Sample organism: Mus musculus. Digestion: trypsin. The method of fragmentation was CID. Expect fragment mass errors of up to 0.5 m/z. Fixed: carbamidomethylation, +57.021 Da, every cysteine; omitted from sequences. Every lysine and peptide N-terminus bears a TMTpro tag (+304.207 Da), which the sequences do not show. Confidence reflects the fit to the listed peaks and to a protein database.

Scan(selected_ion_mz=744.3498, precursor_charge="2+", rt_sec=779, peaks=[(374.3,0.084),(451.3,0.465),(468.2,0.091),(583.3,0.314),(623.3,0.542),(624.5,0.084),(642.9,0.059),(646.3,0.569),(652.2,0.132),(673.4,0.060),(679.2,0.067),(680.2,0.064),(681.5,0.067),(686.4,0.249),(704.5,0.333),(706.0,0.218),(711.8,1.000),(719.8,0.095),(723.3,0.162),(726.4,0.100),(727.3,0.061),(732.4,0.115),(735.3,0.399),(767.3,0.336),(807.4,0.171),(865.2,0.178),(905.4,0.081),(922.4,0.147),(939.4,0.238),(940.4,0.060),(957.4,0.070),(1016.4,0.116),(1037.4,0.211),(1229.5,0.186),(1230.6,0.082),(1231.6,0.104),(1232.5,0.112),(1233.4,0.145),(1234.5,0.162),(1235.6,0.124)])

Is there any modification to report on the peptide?
Yes (phosphorylation on S3).

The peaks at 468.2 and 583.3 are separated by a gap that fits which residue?
Gap of 115.1 observed, consistent with residue mass 115.0 for aspartate (D).

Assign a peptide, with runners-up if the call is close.
#1 YDS[Phospho]DGDK, firm

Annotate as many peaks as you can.
| m/z | ion |
|---|---|
| 451.3 | y1 +K |
| 623.3 | y3 +GD |
| 905.4 | y5 +S[Phospho]D |
| 468.2 | b1 +Y |
| 583.3 | b2 +D |
| 865.2 | b4 +S[Phospho]D |
| 922.4 | b5 +G |
| 1037.4 | b6 +D |
| 807.4 | y5-H3PO4 |
| 652.2 | b3-H3PO4 |
| 732.4 | b3-H2O |
| 767.3 | b4-H3PO4 |
| 939.4 | b6-H3PO4 |
| 735.3 | prec-H2O²⁺ |
| 624.5 | y3 isotope |
| 940.4 | b6-H3PO4 isotope |

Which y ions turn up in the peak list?
y1, y3 and y5.